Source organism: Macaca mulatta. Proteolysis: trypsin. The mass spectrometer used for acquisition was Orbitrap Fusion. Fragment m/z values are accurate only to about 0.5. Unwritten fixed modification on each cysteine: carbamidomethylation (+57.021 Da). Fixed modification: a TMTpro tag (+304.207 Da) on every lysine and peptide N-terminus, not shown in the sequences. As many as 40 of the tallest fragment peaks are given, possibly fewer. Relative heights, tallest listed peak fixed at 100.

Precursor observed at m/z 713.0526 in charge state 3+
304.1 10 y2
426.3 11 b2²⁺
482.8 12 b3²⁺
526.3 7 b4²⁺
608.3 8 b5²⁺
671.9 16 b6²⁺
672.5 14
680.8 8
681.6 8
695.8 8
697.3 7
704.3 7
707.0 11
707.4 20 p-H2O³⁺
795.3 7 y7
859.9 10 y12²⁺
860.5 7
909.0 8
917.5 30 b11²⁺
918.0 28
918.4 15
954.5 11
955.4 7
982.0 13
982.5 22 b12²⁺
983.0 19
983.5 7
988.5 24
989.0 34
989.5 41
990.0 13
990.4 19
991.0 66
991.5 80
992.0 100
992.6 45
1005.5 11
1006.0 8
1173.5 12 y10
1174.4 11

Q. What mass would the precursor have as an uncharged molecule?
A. The expression (m/z − 1.00728) × 3 evaluates to 2136.136 Da.

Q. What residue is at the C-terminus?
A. Arginine [R].

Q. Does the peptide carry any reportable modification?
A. The answer is no.

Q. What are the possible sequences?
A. NKISYQSSSTEER, firm